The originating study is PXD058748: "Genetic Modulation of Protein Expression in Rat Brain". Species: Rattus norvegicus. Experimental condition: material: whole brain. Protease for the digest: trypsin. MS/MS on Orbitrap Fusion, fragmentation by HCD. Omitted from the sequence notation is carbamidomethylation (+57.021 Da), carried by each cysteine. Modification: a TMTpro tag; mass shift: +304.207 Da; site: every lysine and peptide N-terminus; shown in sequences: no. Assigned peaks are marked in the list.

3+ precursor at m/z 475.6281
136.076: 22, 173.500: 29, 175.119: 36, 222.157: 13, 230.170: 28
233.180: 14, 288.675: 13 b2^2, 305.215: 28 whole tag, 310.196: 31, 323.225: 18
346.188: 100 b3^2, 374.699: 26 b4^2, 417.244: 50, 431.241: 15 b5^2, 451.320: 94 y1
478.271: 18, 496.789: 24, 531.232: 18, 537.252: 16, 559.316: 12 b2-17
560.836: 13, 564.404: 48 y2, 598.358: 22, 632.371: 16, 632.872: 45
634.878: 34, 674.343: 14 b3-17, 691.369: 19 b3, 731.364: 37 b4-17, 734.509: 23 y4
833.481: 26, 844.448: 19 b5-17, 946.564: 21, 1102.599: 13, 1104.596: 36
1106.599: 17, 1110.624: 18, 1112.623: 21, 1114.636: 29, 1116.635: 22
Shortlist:
- RDDGIIK | 0.95
Chemical formula: C50[13C]14H111N13[15N]4O18 | Monoisotopic mass: 1423.8644 Da | Precursor mass error: -1.4 ppm | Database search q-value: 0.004